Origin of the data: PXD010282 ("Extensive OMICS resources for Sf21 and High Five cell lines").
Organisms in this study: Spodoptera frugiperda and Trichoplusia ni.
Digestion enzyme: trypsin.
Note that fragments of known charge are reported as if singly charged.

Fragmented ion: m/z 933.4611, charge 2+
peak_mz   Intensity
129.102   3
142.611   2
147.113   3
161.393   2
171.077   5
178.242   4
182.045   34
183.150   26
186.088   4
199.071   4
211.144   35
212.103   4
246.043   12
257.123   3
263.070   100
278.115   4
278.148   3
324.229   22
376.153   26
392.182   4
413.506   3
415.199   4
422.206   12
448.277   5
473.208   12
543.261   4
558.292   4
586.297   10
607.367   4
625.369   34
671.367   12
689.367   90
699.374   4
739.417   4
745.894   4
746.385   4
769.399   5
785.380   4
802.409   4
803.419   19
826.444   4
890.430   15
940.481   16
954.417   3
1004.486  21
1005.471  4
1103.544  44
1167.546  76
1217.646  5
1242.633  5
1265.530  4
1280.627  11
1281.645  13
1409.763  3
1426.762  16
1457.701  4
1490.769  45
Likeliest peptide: DM(ox)LPLIYNSNPGLM(ox)QK
P(correct): 99%
Modifications: oxidation on M2 and oxidation on M14
Monoisotopic mass: 1864.9063 Da
Mass error: +0.7 ppm
Bonds covered: 11 of 15
Measured neutral mass: 1864.908 Da
Assignments: 263.070 b2, 689.367 y6, 1167.546 y10, 1490.769 y13, 1103.544 y10-CH4SO, 211.144 internal LP, 625.369 y6-CH4SO, 183.150 internal LP-CO, 376.153 b3, 324.229 internal LPL, 1004.486 y9, 803.419 y7, 1426.762 y13-CH4SO, 940.481 y9-CH4SO, 890.430 y8, 422.206 y3, 473.208 b4, 1280.627 y11, 586.297 b5, 745.894 y13++, 826.444 y8-CH4SO, 543.261 internal PGLM(ox)Q, 558.292 a5, 415.199 internal PGLM(ox), 199.071 b2-CH4SO, 699.374 b6, 278.115 internal YN, 212.103 internal NP, 147.113 y1, 129.102 y1-H2O